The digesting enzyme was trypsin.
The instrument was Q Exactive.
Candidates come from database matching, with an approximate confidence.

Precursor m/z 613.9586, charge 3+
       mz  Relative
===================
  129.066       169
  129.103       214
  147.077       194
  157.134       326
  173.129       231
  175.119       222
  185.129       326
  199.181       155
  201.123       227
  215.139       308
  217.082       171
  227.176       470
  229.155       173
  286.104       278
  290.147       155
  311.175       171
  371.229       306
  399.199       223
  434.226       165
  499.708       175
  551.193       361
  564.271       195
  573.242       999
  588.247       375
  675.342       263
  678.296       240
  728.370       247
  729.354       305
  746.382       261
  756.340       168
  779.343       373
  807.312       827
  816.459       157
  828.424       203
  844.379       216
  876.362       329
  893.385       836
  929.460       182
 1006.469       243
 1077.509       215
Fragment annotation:
y4 434.226
y6 678.296
y7 779.343
y8 893.385
y9 1006.469
y10 1077.509
b5 564.271
y1-H2O 129.103
y2-NH3 201.123
y8-NH3 876.362
b3-H2O 286.104
a2 147.077
Top candidate: SSEFLAQALNTDEDTAK - highly likely, 90%
Mods: none
Formula: C77H122N20O32
Calculated mass: 1838.8534 Da
Precursor mass error: +0.3 ppm
Intensity explained: 30%
Cleavages seen: 7 of 16
Neutral mass: 1838.854 Da
Stretches of unproven order: S1-L5, A6-Q7, D12-E13, D14-K17